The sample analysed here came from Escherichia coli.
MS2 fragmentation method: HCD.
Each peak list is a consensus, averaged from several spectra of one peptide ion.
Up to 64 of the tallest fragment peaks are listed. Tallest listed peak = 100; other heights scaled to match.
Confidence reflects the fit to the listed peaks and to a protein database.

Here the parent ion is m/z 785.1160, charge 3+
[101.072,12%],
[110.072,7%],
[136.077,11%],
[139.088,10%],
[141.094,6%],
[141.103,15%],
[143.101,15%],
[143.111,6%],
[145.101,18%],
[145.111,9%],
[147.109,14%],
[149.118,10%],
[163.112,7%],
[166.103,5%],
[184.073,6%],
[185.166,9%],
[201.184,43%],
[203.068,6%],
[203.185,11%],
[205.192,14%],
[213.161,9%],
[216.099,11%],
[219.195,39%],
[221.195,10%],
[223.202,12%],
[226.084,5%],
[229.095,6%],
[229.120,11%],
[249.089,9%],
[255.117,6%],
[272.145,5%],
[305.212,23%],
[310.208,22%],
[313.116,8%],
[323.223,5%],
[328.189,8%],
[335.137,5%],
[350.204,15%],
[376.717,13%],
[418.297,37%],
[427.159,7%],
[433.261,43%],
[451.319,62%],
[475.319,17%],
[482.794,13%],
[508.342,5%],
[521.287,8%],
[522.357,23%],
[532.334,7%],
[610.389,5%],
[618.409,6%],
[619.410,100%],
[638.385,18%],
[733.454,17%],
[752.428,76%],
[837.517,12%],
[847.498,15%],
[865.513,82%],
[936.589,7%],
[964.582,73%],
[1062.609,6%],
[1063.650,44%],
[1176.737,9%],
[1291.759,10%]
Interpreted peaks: 451.319 -> y1 +K(+304.21), 522.357 -> y2 +A, 619.410 -> y3 +P, 310.208 -> y3++, 733.454 -> y4 +N, 847.498 -> y5 +N, 418.297 -> b1 +(+304.21)-L, 475.319 -> b2 +G, 638.385 -> b3 +Y, 752.428 -> b4 +N, 865.513 -> b5 +L, 964.582 -> b6 +V, 1063.650 -> b7 +V, 1176.737 -> b8 +L, 1291.759 -> b9 +D, 610.389 -> a3, 837.517 -> a5, 936.589 -> a6, 185.166 -> int. LV-CO, 203.068 -> int. DS, 213.161 -> int. LV, 216.099 -> int. SQ, 229.095 -> int. NN, 229.120 -> int. LD, 328.189 -> int. VLD, 335.137 -> int. GYN, 101.072 -> Q immonium, 136.077 -> Y immonium, 305.212 -> intact tag
Match: (+304.21)-LGYNLVVLDSQNNPAK(+304.21)
Certainty: very strong, 99%
PTMs: an iTRAQ 8-plex tag on the N-terminus and an iTRAQ 8-plex tag on K16 | Formula: C91[13C]14H173N27[15N]2O31 | Intensity explained: 64% | Bonds covered: 14 of 15 | From protein: Ribose import binding protein RbsB (rbsB, P02925) | Residues the ladder does not order: S10-Q11